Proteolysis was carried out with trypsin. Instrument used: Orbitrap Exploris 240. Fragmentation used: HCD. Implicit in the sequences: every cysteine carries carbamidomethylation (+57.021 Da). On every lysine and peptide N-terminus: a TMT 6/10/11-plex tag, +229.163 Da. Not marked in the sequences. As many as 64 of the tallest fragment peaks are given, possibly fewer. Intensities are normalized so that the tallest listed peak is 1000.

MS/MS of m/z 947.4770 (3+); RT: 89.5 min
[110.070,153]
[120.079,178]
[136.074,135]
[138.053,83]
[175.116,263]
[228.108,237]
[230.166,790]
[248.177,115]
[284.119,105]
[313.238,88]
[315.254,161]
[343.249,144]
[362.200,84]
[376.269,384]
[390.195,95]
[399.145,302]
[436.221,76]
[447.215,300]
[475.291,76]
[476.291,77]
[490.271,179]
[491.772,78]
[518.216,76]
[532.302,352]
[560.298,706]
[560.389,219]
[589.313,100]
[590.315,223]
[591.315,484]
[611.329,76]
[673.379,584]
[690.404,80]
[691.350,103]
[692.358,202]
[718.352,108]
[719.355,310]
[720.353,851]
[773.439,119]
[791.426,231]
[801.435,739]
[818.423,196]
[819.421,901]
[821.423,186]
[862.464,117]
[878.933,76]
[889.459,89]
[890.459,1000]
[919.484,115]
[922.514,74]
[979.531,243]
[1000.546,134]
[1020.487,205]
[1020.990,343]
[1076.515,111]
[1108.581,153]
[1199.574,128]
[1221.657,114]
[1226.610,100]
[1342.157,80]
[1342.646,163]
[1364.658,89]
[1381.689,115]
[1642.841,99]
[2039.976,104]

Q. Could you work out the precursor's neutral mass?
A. The calculation (m/z − 1.00728) × 3 returns 2839.409 Da.

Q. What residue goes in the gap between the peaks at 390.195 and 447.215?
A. The separation is 57.020, consistent with glycine (G) at residue mass 57.021.

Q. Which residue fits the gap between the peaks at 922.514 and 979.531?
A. A difference of 57.017 is observed; it matches glycine (G), residue mass 57.021.

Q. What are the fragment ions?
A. 175.116 is y1, 436.221 is y3, 922.514 is y5, 979.531 is y6, 490.271 is y6++, 1108.581 is y7, 1221.657 is y8, 611.329 is y8++, 1381.689 is y9, 691.350 is y9++, 821.423 is y11++, 878.933 is y12++, 2039.976 is y15, 1020.487 is y15++, 390.195 is b1, 447.215 is b2, 560.298 is b3, 673.379 is b4, 801.435 is b5, 1199.574 is b9, 1364.658 is y9-NH3, 362.200 is a1, 532.302 is a3, 773.439 is a5, 284.119 is int. PGE, 399.145 is int. PGED, 120.079 is imm. F, 230.166 is cleaved tag, 1020.990 is y15++ M+1

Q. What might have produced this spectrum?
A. CGIIQPGEDFLCLEGKEFNR (firm)

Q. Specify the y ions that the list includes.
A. y1, y3, y5, y6, y7, y8, y9, y11, y12 and y15.

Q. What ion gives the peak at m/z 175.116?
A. Peak at m/z 175.116, assigned y1: the last residue (R), charge 1+.

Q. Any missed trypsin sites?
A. Yes, 1; the enzyme did not cut after K16.